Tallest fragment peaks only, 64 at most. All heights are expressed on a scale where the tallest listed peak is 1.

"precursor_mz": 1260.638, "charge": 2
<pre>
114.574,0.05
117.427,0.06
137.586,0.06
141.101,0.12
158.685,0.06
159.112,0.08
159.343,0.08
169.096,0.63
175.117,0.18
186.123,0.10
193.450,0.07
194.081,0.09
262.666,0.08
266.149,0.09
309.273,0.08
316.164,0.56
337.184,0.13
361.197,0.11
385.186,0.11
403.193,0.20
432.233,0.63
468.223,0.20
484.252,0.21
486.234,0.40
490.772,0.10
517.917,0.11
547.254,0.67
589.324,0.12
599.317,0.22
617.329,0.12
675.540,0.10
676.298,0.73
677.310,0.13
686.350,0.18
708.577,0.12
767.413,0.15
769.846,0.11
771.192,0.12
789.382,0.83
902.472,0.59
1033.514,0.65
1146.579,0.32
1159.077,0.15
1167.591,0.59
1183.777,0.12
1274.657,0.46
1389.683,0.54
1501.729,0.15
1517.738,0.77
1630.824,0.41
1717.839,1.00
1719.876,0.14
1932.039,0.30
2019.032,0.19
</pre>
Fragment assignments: 175.12: y1+ | 361.20: y2+ | 432.23: y3+ | 547.25: y4+ | 676.30: y5+ | 789.38: y6+ | 902.47: y7+ | 1033.51: y8+ | 1146.58: y9+ | 1274.66: y10+ | 1389.68: y11+ | 1517.74: y12+ | 1630.82: y13+ | 1717.84: y14+ | 2019.03: y17+ | 1167.59: y20++ | 686.35: y11-H2O++ | 1159.08: y20-NH3++ | 169.10: b2-H2O+ | 266.15: b3-H2O+ | 337.18: b4-H2O+ | 484.25: b5-H2O+ | 159.11: a2+ | 316.16: int(PAF) | 403.19: int(PAFS) | 617.33: int(PAFSTL)
Top candidate: SVPAFSTLSLQDQLMLLEDAWR, probability 0.99
Molecular formula: C113H178N28O35S | Share of listed intensity explained: 76% | Bonds covered: 16 of 21 | Protein: Nuclear receptor subfamily 2 group E member 1 (NR2E1, Q9Y466) | Residues: 202-223 | Species: Homo sapiens | Order not fixed by the main ion series: S1-V2, P3-F5, S6-L8

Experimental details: The sample derives from Homo sapiens. The sample was digested using trypsin. Tandem mass spectra were obtained by HCD.